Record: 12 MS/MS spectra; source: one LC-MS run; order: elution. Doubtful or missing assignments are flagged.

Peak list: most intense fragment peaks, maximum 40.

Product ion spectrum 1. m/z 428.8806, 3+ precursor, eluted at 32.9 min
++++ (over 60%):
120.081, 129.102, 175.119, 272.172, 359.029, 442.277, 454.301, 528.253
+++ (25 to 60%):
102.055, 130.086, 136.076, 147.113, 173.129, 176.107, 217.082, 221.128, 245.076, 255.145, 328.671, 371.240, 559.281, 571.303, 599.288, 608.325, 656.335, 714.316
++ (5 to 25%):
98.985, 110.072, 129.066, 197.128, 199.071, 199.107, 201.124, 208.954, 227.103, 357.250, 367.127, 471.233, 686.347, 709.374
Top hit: ARGDAGADEAVPR 99%
Elemental formula: C51H85N19O20; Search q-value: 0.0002; Organism: Mus musculus
Peaks accounted for:
mz,ion
102.055,imm(E)
175.119,y1
255.145,y2-NH3
272.172,y2
371.240,y3
442.277,y4
471.233,b5
528.253,b6
599.288,b7
686.347,y6
714.316,b8

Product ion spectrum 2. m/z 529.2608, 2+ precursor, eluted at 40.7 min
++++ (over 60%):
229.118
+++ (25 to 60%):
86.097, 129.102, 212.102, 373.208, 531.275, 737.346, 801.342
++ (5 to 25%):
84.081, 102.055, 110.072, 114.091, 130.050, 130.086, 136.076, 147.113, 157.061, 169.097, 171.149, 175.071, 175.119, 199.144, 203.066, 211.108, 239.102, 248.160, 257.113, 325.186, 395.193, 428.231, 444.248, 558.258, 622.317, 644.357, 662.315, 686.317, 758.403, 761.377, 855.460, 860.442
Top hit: SDPNLSAPEK 99%
Elemental formula: C44H72N12O18; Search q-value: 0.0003; Organism: Mus musculus
Peaks accounted for:
mz,ion
84.081,imm(K-NH3)
86.097,imm(L/I)
102.055,imm(E)
129.102,y1-H2O
130.086,y1-NH3
147.113,y1
175.071,a2
203.066,b2
325.186,int. PNL
373.208,y3
428.231,y8 2+
444.248,y4
531.275,y5
644.357,y6
758.403,y7
855.460,y8

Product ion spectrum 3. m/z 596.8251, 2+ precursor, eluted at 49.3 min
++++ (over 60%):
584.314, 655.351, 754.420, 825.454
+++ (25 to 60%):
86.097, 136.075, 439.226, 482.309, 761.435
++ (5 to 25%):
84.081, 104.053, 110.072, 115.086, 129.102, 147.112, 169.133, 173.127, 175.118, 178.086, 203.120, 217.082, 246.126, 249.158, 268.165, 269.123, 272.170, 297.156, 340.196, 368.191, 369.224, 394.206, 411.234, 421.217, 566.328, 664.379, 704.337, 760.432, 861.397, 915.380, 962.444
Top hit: GGGPVAVAPSQPR 99%
Elemental formula: C51H85N17O16; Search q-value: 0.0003; Organism: Mus musculus
Peaks accounted for:
mz,ion
175.118,y1
268.165,int. PVA
269.123,b4
272.170,y2
340.196,a5
368.191,b5
411.234,a6
421.217,b6-H2O
439.226,b6
584.314,y5
655.351,y6
754.420,y7
825.454,y8

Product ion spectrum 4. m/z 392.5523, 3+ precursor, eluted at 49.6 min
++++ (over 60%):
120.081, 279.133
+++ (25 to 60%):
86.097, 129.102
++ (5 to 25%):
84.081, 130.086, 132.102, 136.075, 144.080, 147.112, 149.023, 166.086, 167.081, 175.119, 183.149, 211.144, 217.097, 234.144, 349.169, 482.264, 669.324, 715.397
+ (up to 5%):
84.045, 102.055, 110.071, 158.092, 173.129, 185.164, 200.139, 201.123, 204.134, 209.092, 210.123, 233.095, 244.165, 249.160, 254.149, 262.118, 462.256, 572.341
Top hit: FNAKPGVIDSK 99%
Elemental formula: C53H86N14O16; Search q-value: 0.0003; Organism: Mus musculus
Peaks accounted for:
mz,ion
84.081,imm(K-NH3)
86.097,imm(L/I)
120.081,imm(F)
129.102,y1-H2O
130.086,y1-NH3
147.112,y1
166.086,y3-H2O 2+
234.144,y2
254.149,int. PGV
262.118,b2
349.169,y3
462.256,y4
715.397,y7

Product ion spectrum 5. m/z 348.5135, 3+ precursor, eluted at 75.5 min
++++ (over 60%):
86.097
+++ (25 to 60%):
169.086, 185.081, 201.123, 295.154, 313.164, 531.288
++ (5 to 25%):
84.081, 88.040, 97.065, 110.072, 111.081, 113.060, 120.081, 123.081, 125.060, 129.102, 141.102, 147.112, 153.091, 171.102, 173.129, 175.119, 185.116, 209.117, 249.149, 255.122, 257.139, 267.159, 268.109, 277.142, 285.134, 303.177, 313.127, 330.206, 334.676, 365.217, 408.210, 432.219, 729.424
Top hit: DLFHVEQR 99%
Elemental formula: C46H70N14O14; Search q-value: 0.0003
Peaks accounted for:
mz,ion
86.097,imm(L/I)
88.040,a1
110.072,imm(H)
120.081,imm(F)
175.119,y1
201.123,a2
257.139,y4-H2O 2+
285.134,int. FH
303.177,y2
334.676,y5 2+
408.210,y6 2+
432.219,y3
531.288,y4

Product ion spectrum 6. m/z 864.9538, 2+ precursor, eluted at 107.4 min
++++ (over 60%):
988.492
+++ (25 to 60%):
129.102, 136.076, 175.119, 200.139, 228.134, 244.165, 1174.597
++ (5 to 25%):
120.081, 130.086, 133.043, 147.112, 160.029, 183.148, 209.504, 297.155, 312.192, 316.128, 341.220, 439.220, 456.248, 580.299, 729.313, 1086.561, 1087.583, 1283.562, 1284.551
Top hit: QVIDVSVPESAASADLK 90%
Elemental formula: C74H125N19O28; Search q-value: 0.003; Organism: Mus musculus
Peaks accounted for:
mz,ion
129.102,y1-H2O
130.086,y1-NH3
147.112,y1
200.139,a2
228.134,b2
341.220,b3
439.220,b4-NH3
456.248,b4
988.492,y10
1087.583,y11
1174.597,y12

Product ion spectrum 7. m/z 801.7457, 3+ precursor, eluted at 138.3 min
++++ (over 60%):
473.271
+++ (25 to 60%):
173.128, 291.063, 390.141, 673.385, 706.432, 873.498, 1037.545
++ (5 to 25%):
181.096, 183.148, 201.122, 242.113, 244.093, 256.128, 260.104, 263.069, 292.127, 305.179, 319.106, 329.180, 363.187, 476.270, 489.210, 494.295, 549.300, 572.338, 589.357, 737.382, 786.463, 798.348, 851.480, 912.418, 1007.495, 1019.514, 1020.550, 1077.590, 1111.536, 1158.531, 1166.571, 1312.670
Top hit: VC(+57.02)SAAPPSVLNETGFSLTVPASAK 90%
Elemental formula: C105H171N27O35S; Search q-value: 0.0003; Organism: Mus musculus
Peaks accounted for:
mz,ion
201.122,y2-NH3
256.128,int. PAS
260.104,b2
292.127,int. GFS
305.179,y3
319.106,int. C(+57.02)SA
390.141,int. C(+57.02)SAA
473.271,y5
489.210,b5
494.295,int. PPSVL
572.338,y6
673.385,y7
786.463,y8
873.498,y9
1020.550,y10
1077.590,y11

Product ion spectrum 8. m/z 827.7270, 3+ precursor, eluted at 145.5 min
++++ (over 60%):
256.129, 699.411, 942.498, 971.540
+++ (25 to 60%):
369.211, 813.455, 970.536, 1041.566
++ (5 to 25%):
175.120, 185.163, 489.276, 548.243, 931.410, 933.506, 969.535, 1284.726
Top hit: VLMEDDDLYSC(+57.02)VVENPISQVR 90%
Elemental formula: C105H169N27O38S2; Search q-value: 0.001; Organism: Mus musculus
Peaks accounted for:
mz,ion
175.120,y1
185.163,a2
489.276,y4
699.411,y6
813.455,y7
931.410,b8
942.498,y8
1041.566,y9

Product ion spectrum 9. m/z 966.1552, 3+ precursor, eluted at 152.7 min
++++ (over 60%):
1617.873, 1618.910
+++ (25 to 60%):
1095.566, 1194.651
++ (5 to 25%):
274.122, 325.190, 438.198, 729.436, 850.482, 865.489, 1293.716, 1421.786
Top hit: ESLC(+57.02)GASTSC(+57.02)LLPVQVVTEHPLELTR 60%
Peaks accounted for:
mz,ion
274.122,int. LC(+57.02)
325.190,int. PVQ
865.489,y7
1095.566,y9
1194.651,y10
1293.716,y11
1421.786,y12
1617.873,y14

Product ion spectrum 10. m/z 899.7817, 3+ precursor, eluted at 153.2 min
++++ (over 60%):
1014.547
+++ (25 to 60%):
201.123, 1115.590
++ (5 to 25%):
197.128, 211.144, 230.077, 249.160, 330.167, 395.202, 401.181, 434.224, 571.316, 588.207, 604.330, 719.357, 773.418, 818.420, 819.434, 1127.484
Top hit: SLEPC(+57.02)DNTPIIDNITPVVDGISAEK 90%
Elemental formula: C115H189N29O43S; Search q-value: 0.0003
Peaks accounted for:
mz,ion
197.128,int. PV
201.123,b2
211.144,int. PI
230.077,int. DN
330.167,b3
434.224,y4
588.207,int. PC(+57.02)DNT
604.330,y6
719.357,y7
818.420,y8
1014.547,y10
1115.590,y11
1127.484,b10

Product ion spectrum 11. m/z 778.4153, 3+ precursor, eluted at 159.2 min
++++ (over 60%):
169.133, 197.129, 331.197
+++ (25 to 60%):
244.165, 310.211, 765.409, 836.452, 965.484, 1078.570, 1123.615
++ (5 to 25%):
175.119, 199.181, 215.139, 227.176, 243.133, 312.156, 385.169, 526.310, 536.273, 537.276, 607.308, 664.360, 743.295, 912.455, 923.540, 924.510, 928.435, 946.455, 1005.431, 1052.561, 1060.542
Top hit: LIDM(+15.99)LSEAGLPVIEATSFVSPK 90%
Elemental formula: C105H173N23O34S; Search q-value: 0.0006; Organism: Mus musculus
Peaks accounted for:
mz,ion
169.133,int. PV-CO
197.129,int. PV
199.181,a2
215.139,int. IE-CO
227.176,b2
243.133,int. IE
244.165,y2
310.211,int. LPV
331.197,y3
664.360,y6
765.409,y7
836.452,y8
928.435,b9-H2O
946.455,b9
965.484,y9
1078.570,y10

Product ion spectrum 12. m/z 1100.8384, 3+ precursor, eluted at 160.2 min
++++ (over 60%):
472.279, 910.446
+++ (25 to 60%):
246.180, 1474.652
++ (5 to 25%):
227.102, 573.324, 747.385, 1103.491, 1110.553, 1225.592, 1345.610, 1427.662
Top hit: IGFPETAEEELEEIASENSDSIYSSTPEVK 90%
Elemental formula: C142H218N32O58; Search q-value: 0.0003; Organism: Mus musculus
Peaks accounted for:
mz,ion
227.102,int. PE
246.180,y2
472.279,y4
573.324,y5
747.385,y7
910.446,y8
1103.491,b10
1110.553,y10
1225.592,y11
1345.610,b12
1474.652,b13

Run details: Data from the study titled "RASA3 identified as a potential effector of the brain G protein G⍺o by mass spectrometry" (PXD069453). The origin of the sample is Mus musculus. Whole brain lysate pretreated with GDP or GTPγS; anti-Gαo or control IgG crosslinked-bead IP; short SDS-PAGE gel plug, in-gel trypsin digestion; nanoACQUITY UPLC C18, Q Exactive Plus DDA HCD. The sample: material: whole brain lysate immunoprecipitate; treatment: anti-Gαo IP, GDP; dose: 100 µM nucleotide; extract: gel plug in-gel tryptic digest. Digestion enzyme: trypsin. Mass spectrometer: Q Exactive Plus.